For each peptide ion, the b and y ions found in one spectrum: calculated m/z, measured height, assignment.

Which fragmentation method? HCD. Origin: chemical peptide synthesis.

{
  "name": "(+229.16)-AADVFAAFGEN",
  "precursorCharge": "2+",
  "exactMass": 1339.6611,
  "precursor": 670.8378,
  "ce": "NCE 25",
  "mz": [133.061, 262.103, 319.125, 466.193, 487.271, 537.230, 586.340, 608.267, 733.408, 804.445, 875.482, 1022.551, 1079.572, 1208.615],
  "rel": [33, 7, 23, 23, 6, 5, 13, 3, 26, 46, 100, 29, 11, 3],
  "assignment": ["y1", "y2", "y3", "y4", "b3", "y5", "b4", "y6", "b5", "b6", "b7", "b8", "b9", "b10"]
}

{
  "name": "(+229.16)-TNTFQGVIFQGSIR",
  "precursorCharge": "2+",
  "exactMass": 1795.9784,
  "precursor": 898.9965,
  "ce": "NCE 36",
  "mz": [175.119, 288.203, 331.218, 432.257, 445.261, 546.308, 560.315, 693.377, 707.383, 820.468, 821.435, 878.457, 919.536, 976.557, 977.525, 1090.609, 1104.616, 1237.678, 1251.684, 1352.732, 1466.775],
  "rel": [100, 19, 62, 25, 38, 56, 19, 44, 31, 31, 56, 62, 6, 50, 88, 38, 25, 12, 19, 6, 12],
  "assignment": ["y1", "y2", "b1", "y4", "b2", "b3", "y5", "b4", "y6", "y7", "b5", "b6", "y8", "y9", "b7", "b8", "y10", "b9", "y11", "y12", "y13"]
}

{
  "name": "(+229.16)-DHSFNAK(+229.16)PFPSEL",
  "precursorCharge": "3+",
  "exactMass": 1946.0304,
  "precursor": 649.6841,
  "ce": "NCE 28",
  "mz": [132.102, 261.145, 285.148, 345.197, 348.177, 358.682, 415.703, 445.229, 451.222, 482.256, 569.288, 616.348, 629.851, 678.377, 689.350, 751.911, 843.954, 901.437, 908.475, 1046.608, 1117.646],
  "rel": [1, 2, 1, 1, 2, 1, 6, 29, 4, 2, 1, 3, 100, 2, 17, 43, 3, 1, 3, 2, 1],
  "assignment": ["y1", "y2", "b3 2+", "b1", "y3", "b4 2+", "b5 2+", "y4", "b6 2+", "b2", "b3", "y9 2+", "b7 2+", "b8 2+", "y6", "b9 2+", "b11 2+", "b6", "b12 2+", "y7", "y8"]
}

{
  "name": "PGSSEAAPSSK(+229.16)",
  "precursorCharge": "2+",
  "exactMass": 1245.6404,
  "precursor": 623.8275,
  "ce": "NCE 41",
  "mz": [155.081, 242.114, 329.146, 376.276, 458.188, 463.308, 529.225, 550.340, 647.393, 718.430, 789.467],
  "rel": [17, 20, 8, 10, 6, 13, 7, 8, 100, 24, 12],
  "assignment": ["b2", "b3", "b4", "y1", "b5", "y2", "b6", "y3", "y4", "y5", "y6"]
}

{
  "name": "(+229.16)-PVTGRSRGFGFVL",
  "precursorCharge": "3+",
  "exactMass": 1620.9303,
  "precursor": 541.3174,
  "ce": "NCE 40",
  "mz": [132.102, 231.170, 327.223, 370.734, 414.250, 426.291, 492.301, 519.796, 527.339, 548.307, 584.361, 594.346, 598.830, 622.857, 648.365, 696.391, 745.925, 882.483],
  "rel": [100, 54, 4, 23, 4, 38, 12, 4, 15, 4, 12, 8, 4, 73, 4, 65, 8, 15],
  "assignment": ["y1", "y2", "b1", "b5 2+", "b6 2+", "b2", "b7 2+", "y9 2+", "b3", "y10 2+", "b4", "b9 2+", "y11 2+", "b10 2+", "y12 2+", "b11 2+", "b12 2+", "y8"]
}

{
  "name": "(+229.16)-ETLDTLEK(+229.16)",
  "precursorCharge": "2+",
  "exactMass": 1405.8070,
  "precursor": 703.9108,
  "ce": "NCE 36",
  "mz": [359.213, 376.276, 460.260, 505.318, 573.345, 618.402, 688.371, 719.450, 789.419, 834.477, 902.503, 947.561, 1031.546, 1048.609],
  "rel": [47, 58, 32, 32, 20, 18, 100, 78, 29, 27, 19, 16, 29, 32],
  "assignment": ["b1", "y1", "b2", "y2", "b3", "y3", "b4", "y4", "b5", "y5", "b6", "y6", "b7", "y7"]
}

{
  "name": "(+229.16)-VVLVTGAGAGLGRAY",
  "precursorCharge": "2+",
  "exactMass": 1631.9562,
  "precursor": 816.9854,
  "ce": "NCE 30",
  "mz": [182.081, 253.118, 329.239, 409.219, 428.307, 466.241, 541.391, 579.325, 636.346, 640.460, 690.930, 707.383, 726.448, 741.507, 764.405, 798.529, 835.442, 869.566, 892.464, 926.587, 993.511, 997.624, 1054.646, 1092.580, 1167.730, 1205.664, 1224.751, 1304.732],
  "rel": [3, 5, 100, 2, 79, 4, 67, 1, 5, 46, 28, 3, 10, 15, 10, 9, 5, 10, 20, 7, 35, 5, 5, 19, 2, 19, 2, 18],
  "assignment": ["y1", "y2", "b1", "y3", "b2", "y4", "b3", "y5", "y6", "b4", "b13 2+", "y7", "b14 2+", "b5", "y8", "b6", "y9", "b7", "y10", "b8", "y11", "b9", "b10", "y12", "b11", "y13", "b12", "y14"]
}

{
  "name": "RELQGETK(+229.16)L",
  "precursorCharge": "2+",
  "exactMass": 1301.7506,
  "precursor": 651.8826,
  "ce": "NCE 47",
  "mz": [286.151, 399.235, 489.360, 527.294, 584.315, 590.407, 713.358, 719.450, 776.472, 814.405, 1146.657],
  "rel": [58, 44, 40, 19, 23, 44, 50, 23, 38, 40, 100],
  "assignment": ["b2", "b3", "y2", "b4", "b5", "y3", "b6", "y4", "y5", "b7", "y8"]
}

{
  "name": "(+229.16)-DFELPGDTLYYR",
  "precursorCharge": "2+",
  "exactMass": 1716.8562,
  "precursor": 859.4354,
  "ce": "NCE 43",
  "mz": [175.119, 338.182, 345.197, 492.266, 501.246, 549.285, 614.330, 621.308, 715.377, 734.392, 830.404, 831.445, 887.426, 888.466, 984.479, 1003.493, 1097.563, 1104.541, 1373.674],
  "rel": [55, 14, 86, 34, 9, 1, 7, 100, 45, 46, 2, 1, 2, 2, 12, 12, 6, 4, 5],
  "assignment": ["y1", "y2", "b1", "b2", "y3", "y9 2+", "y4", "b3", "y5", "b4", "y6", "b5", "y7", "b6", "y8", "b7", "y9", "b8", "y11"]
}

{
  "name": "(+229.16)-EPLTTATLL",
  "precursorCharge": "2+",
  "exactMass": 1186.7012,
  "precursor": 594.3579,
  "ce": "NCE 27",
  "mz": [132.102, 245.186, 346.234, 359.213, 569.350, 670.397, 771.445, 842.482, 943.530, 1056.614],
  "rel": [5, 54, 8, 18, 28, 69, 36, 64, 100, 8],
  "assignment": ["y1", "y2", "y3", "b1", "b3", "b4", "b5", "b6", "b7", "b8"]
}

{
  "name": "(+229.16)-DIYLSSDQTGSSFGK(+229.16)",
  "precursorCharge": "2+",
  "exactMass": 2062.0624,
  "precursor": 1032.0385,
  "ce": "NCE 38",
  "mz": [345.197, 376.276, 433.297, 458.281, 580.366, 621.345, 667.398, 734.429, 754.430, 811.451, 821.461, 908.493, 912.499, 1023.520, 1040.557, 1151.578, 1155.584, 1242.616, 1309.647, 1329.648, 1442.732],
  "rel": [100, 29, 33, 63, 14, 64, 16, 28, 8, 22, 13, 6, 14, 31, 14, 5, 4, 6, 2, 9, 4],
  "assignment": ["b1", "y1", "y2", "b2", "y3", "b3", "y4", "b4", "y5", "y6", "b5", "b6", "y7", "b7", "y8", "b8", "y9", "y10", "b10", "y11", "y12"]
}

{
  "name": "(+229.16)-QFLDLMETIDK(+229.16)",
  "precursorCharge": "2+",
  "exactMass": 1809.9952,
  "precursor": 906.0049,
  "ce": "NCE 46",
  "mz": [358.229, 376.276, 491.303, 505.297, 604.387, 618.381, 705.434, 733.408, 834.477, 846.492, 977.533, 1078.602, 1106.575],
  "rel": [100, 63, 15, 41, 5, 16, 7, 98, 3, 16, 4, 3, 3],
  "assignment": ["b1", "y1", "y2", "b2", "y3", "b3", "y4", "b4", "y5", "b5", "b6", "y7", "b7"]
}